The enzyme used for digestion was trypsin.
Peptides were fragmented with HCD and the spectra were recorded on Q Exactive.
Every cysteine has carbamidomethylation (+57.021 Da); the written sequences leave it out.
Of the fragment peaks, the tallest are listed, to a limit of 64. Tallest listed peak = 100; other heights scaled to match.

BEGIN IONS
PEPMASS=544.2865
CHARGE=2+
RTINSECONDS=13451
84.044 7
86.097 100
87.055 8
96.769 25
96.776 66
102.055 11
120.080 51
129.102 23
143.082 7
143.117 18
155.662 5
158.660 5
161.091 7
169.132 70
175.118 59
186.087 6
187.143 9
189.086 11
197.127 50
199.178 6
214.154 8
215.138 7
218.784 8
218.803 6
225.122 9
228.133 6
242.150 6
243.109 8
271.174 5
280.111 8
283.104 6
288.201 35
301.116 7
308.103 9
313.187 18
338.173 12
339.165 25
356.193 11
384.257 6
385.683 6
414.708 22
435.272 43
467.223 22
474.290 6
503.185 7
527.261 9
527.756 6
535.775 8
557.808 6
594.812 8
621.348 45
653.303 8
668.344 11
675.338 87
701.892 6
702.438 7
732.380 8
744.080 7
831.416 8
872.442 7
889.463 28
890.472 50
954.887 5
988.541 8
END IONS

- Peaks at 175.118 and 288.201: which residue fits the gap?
  The distance between the peaks is 113.083, which fits the residue mass of leucine or isoleucine (L/I), 113.084.

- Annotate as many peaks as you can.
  {"175.118": "y1 +R", "288.201": "y2 +L", "435.272": "y3 +F", "621.348": "y4 +W", "225.122": "b2 +[-17.0265]-QL", "339.165": "b3 +N", "467.223": "b4 +Q", "653.303": "b5 +W", "271.174": "y2-17", "732.380": "y5-17", "84.044": "a1", "197.127": "a2", "535.775": "prec-17^2", "228.133": "internal-LN", "243.109": "internal-NQ", "356.193": "internal-LNQ", "86.097": "imm. L/I", "87.055": "imm. N", "120.080": "imm. F"}

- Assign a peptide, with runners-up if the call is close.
  #1 [-17.0265]-QLNQWFLR | high

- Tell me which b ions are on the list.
  b2, b3, b4 and b5.

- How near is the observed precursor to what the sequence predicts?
  Error in ppm: -2.4 (calculated m/z 544.2878).

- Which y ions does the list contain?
  y1, y2, y3 and y4.